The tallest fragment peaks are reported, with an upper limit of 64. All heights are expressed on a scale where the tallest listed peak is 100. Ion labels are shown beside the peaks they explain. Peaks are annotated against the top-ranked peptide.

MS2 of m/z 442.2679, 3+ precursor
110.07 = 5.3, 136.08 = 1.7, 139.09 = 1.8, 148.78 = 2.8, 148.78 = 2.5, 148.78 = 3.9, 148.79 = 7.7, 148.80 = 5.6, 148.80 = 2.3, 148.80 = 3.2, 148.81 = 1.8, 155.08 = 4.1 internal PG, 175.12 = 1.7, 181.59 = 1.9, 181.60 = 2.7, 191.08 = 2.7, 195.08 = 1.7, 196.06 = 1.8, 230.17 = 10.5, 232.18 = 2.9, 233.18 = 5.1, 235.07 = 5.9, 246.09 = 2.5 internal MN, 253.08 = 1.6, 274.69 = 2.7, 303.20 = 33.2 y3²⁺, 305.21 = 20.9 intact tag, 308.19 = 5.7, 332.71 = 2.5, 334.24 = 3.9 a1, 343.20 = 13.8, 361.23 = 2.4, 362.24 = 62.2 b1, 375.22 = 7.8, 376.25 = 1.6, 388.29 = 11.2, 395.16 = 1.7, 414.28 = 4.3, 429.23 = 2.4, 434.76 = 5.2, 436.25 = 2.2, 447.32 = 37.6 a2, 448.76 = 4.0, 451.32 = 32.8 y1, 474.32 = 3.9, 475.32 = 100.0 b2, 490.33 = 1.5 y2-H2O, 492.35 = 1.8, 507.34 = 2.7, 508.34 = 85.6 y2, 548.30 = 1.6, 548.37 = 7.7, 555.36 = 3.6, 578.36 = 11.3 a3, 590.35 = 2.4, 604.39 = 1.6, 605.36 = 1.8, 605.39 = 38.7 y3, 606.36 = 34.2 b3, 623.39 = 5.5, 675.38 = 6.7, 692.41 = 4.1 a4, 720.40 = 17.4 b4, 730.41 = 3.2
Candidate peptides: {"(+304.21)-GLMNPGK(+304.21)": "99%"}
Mods: a TMTpro tag on the N-terminus and a TMTpro tag on K7 | Theoretical neutral mass: 1323.7830 Da | Error: -0.8 ppm | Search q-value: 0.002 | Source protein: Probable D-lactate dehydrogenase, mitochondrial (Ldhd, Q7TNG8) | Species: Mus musculus | Precursor neutral mass: 1323.782 Da

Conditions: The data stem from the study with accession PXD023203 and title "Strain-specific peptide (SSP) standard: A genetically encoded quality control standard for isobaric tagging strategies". Sample from Mus musculus. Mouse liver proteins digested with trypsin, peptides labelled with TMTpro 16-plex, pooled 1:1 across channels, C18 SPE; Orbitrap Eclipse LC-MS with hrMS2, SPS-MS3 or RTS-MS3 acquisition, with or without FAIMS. The sample was digested using trypsin. Spectra from Orbitrap Eclipse, fragmentation method HCD.